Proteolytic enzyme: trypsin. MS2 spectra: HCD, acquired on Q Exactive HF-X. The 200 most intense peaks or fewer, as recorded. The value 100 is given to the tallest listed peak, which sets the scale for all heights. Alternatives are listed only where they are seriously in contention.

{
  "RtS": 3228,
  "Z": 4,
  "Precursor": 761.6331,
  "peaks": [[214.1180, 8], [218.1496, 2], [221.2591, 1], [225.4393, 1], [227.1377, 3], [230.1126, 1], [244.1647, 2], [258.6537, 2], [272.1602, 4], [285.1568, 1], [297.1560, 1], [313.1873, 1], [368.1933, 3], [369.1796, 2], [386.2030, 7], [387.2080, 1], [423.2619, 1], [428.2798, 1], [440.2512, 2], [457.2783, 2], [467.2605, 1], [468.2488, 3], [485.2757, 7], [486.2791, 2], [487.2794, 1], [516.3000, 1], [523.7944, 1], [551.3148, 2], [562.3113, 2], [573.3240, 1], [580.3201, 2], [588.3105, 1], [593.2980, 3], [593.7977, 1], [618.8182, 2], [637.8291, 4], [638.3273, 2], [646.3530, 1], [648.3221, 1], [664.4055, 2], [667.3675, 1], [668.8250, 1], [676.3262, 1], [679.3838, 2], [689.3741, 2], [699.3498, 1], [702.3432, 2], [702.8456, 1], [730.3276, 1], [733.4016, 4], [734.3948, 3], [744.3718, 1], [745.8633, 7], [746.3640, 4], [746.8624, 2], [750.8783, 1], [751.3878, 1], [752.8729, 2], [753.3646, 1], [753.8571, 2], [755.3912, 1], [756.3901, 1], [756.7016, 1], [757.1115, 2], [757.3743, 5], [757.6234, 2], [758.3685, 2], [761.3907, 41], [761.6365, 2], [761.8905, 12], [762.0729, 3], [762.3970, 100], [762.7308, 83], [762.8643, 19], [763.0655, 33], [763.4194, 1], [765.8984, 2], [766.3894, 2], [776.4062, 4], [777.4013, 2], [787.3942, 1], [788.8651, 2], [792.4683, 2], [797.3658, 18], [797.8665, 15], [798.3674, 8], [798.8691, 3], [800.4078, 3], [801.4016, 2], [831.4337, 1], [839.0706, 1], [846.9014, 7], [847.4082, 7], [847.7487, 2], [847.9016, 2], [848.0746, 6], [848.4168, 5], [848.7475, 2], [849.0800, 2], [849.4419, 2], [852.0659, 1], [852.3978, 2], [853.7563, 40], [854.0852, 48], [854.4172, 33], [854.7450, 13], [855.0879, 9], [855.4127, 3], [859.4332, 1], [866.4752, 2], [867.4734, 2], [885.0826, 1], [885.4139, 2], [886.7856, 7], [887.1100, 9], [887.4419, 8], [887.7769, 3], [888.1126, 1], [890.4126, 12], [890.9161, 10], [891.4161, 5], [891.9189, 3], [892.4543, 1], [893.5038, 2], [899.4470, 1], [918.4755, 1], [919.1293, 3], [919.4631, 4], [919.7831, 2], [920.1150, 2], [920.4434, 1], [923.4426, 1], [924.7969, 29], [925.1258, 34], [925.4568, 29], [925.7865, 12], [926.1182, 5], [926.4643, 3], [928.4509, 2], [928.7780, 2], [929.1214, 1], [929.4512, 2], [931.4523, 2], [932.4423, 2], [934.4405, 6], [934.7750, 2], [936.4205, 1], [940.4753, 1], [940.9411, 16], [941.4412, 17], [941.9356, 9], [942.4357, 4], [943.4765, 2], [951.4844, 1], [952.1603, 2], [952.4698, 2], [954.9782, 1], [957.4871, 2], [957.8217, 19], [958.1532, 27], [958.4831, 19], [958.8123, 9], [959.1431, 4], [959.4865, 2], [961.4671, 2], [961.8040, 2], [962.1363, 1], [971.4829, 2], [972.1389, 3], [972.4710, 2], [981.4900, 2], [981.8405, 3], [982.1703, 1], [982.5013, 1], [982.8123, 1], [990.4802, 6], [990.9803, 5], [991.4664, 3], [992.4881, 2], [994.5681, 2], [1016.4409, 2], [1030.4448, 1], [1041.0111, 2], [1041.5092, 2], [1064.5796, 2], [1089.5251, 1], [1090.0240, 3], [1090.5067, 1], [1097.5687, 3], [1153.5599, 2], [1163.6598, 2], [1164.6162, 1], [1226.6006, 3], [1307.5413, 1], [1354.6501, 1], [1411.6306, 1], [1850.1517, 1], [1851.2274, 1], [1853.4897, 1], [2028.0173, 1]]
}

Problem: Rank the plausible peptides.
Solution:
* TAVNVPRQPTVTSVCSETSQELAEGQRR - confident

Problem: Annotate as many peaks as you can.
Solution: y(4) at 516.30, y(4)^2 at 258.65, y(11)^2 at 637.83, y(12)^2 at 702.34, y(13)^2 at 745.86, y(14)^2 at 797.37, y(15)^2 at 846.90, y(16)^2 at 890.41, y(17)^2 at 940.94, y(18)^2 at 990.48, y(19)^2 at 1041.01, y(20)^2 at 1089.53, y(21)^2 at 1153.56, y(23)^3 at 853.76, y(24)^3 at 886.79, y(25)^3 at 924.80, y(26)^3 at 957.82, y(27)^3 at 981.49, b(3) at 272.16, b(4) at 386.20, b(5) at 485.28, b(8) at 866.48, b(10) at 1064.58, b(11) at 1163.66, y(6)-NH3 at 699.35, y(14)-NH3^2 at 788.87, y(17)-NH3^2 at 932.44, b(4)-H2O at 368.19, b(4)-NH3 at 369.18, b(5)-H2O at 467.26, b(5)-NH3 at 468.25, b(8)-NH3 at 849.44, b(10)-H2O^2 at 523.79, b(11)-H2O^2 at 573.32, b(13)-H2O^2 at 667.37, a(3) at 244.16, a(5) at 457.28, precursor-NH3^4 at 757.37, precursor^4 at 761.64, internal-VN at 214.12, internal-AVN at 285.16, internal-VNV at 313.19, internal-PRQPT at 580.32, internal-PRQPTV at 679.38, b(4) M+1 at 387.21, b(5) M+1 at 486.28, y(11)^2 M+1 at 638.33, y(12)^2 M+1 at 702.85, y(13)^2 M+1 at 746.36, y(13)^2 M+2 at 746.86, precursor-NH3^4 M+1 at 757.62, y(14)^2 M+1 at 797.87, y(14)^2 M+2 at 798.37, y(14)^2 M+3 at 798.87, y(15)^2 M+1 at 847.41, y(23)^3 M+1 at 854.09, y(23)^3 M+2 at 854.42, y(23)^3 M+3 at 854.75, b(8) M+1 at 867.47, y(16)^2 M+1 at 890.92, y(16)^2 M+2 at 891.42, y(16)^2 M+3 at 891.92, y(25)^3 M+1 at 925.13, y(25)^3 M+2 at 925.46, y(25)^3 M+3 at 925.79, y(17)^2 M+1 at 941.44, y(17)^2 M+2 at 941.94, y(17)^2 M+3 at 942.44, y(26)^3 M+1 at 958.15, y(26)^3 M+2 at 958.48, y(26)^3 M+3 at 958.81, y(18)^2 M+1 at 990.98, y(19)^2 M+1 at 1041.51, y(20)^2 M+1 at 1090.02